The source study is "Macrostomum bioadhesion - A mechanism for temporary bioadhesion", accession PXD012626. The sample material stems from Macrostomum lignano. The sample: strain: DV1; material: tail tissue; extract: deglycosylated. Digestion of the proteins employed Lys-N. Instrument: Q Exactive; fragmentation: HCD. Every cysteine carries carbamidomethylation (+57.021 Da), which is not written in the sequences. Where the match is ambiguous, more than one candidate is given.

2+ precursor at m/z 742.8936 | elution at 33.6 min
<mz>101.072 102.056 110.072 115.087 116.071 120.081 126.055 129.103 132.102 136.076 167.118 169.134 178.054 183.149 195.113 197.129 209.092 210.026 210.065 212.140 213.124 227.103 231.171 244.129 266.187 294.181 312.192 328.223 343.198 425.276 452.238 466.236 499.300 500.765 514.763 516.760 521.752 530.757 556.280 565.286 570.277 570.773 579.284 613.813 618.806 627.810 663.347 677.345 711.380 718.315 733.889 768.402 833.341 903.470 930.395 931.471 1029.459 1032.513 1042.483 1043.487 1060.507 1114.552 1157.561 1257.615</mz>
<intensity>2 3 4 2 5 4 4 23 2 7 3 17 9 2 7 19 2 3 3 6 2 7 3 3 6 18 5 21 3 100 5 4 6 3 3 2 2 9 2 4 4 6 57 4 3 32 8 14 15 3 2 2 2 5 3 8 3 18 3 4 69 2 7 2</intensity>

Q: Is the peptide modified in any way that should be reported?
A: No reportable modification.

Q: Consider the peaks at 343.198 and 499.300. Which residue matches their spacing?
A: A gap of 156.102 fits arginine (R), residue mass 156.101.

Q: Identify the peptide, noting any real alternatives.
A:
#1 KVDRPDGYEPPVL: confident, 99%

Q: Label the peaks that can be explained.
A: 102.056 = immonium E; 132.102 = y1; 136.076 = immonium Y; 167.118 = internal PP-CO; 169.134 = internal PV-CO; 195.113 = internal PP; 197.129 = internal PV; 209.092 = internal EP-H2O; 227.103 = internal EP; 231.171 = y2; 294.181 = internal PPV; 328.223 = y3; 343.198 = b3; 425.276 = y4; 466.236 = b8++; 499.300 = b4; 521.752 = b9-H2O++; 530.757 = b9++; 570.277 = b10-H2O++; 570.773 = b10-NH3++; 579.284 = b10++; 618.806 = b11-H2O++; 627.810 = b11++; 677.345 = b12++; 711.380 = b6; 733.889 = precursor-H2O++; 768.402 = b7; 903.470 = a8; 931.471 = b8; 1032.513 = a9; 1043.487 = b9-NH3; 1060.507 = b9; 1157.561 = b10; 1257.615 = y11

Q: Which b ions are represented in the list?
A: b3, b4, b6, b7, b8, b9, b10, b11 and b12.